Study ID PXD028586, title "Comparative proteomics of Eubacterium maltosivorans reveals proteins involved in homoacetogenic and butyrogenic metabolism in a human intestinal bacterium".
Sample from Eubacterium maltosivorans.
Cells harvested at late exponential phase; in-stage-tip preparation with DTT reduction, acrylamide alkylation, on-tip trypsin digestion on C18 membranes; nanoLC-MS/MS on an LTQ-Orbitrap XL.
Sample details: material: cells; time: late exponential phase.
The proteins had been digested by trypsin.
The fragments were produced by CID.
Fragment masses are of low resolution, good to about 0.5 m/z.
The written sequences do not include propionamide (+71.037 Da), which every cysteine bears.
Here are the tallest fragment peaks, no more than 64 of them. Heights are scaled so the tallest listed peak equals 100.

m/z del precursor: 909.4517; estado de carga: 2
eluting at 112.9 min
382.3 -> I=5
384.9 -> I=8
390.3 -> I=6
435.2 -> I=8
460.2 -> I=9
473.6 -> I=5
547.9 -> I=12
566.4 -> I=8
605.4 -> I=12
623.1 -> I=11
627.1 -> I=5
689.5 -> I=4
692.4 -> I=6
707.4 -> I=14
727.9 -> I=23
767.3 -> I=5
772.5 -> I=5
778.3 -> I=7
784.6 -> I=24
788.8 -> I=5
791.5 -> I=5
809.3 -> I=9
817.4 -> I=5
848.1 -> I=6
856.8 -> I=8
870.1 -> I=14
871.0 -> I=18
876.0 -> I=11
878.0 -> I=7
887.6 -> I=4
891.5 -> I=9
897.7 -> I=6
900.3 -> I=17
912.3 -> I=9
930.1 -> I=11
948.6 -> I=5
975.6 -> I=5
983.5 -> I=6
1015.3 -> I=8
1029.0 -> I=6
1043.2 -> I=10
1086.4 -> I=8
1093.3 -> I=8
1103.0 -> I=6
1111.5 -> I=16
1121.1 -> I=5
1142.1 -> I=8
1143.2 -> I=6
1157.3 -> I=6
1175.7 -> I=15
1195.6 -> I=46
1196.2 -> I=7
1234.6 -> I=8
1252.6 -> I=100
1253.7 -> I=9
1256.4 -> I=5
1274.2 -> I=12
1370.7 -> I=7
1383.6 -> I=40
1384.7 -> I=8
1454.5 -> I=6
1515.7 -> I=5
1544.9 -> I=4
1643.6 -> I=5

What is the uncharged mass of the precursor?
Multiplying (m/z − 1.00728) by 2 gives a neutral mass of 1816.889 Da.

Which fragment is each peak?
  707.4 y5
  983.5 y7
  1195.6 y9
  1252.6 y10
  1383.6 y11
  1454.5 y12
  727.9 y12++
  784.6 y13++
  435.2 b4
  566.4 b5
  623.1 b6
  1111.5 b10
  1515.7 b13
  1234.6 y10-H2O
  817.4 b8-H2O
  900.3 p-H2O++
  1253.7 y10 isotope
  1384.7 y11 isotope

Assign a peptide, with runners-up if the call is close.
#1 YSLAMGPDLYYQLQR: near certain

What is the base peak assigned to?
m/z 1252.6 = y10; the last 10 residues (GPDLYYQLQR), charge 1+.

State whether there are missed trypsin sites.
None present.

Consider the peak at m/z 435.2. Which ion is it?
mz=435.2; ion=b4; description=the first 4 residues (YSLA), charge 1+